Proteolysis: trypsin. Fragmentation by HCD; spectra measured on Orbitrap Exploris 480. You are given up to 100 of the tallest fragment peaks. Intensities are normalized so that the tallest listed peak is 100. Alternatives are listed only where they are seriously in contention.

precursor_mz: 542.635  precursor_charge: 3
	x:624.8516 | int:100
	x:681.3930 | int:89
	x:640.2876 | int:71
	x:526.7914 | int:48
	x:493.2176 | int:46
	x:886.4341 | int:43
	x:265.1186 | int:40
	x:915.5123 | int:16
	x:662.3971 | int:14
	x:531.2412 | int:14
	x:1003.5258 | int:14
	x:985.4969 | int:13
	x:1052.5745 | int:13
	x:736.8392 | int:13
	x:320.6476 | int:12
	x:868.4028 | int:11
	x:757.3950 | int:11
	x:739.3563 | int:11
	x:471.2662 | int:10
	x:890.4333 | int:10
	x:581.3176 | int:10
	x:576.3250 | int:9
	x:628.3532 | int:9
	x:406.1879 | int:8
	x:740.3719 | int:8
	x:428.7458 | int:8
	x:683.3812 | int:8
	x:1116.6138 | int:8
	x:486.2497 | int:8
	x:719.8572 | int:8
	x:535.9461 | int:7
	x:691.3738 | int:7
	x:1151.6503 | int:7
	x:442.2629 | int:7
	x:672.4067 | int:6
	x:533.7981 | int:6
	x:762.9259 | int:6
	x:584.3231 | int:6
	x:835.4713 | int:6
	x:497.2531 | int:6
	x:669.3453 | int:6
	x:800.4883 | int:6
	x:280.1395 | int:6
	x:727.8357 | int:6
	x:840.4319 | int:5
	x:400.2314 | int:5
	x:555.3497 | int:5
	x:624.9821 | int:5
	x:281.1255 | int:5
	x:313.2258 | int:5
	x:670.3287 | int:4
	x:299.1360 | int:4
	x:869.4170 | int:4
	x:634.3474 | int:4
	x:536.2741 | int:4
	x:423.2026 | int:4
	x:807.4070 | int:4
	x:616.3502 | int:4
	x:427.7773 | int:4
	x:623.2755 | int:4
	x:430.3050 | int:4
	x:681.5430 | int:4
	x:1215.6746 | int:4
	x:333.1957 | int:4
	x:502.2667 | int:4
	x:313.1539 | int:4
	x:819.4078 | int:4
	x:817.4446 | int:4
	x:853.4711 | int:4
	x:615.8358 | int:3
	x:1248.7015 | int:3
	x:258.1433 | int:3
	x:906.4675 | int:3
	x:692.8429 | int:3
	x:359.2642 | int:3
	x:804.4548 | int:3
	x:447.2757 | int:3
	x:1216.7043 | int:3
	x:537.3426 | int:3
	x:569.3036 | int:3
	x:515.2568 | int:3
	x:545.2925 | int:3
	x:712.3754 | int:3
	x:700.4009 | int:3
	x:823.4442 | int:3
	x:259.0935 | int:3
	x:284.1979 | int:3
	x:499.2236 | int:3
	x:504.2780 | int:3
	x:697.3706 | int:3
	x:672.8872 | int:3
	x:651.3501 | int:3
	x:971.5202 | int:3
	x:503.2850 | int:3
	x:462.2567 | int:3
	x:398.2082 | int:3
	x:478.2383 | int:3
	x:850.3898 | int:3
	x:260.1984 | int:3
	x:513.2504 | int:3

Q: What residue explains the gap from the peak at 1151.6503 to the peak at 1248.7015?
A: Gap 97.0512: proline (P), residue mass 97.0528.

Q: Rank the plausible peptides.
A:
  TYLPVHDQLEALVK, 99%

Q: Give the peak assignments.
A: 359.2642: y3; 430.3050: y4; 800.4883: y7; 915.5123: y8; 1052.5745: y9; 526.7914: y9²⁺; 1151.6503: y10; 576.3250: y10²⁺; 1248.7015: y11; 624.8516: y11²⁺; 681.3930: y12²⁺; 762.9259: y13²⁺; 265.1186: b2; 672.8872: y12-NH3²⁺; 284.1979: int ALV

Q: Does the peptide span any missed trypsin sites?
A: Missed sites: 0.

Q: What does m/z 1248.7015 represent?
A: Peak at m/z 1248.7015, assigned y11: the last 11 residues (PVHDQLEALVK), charge 1+.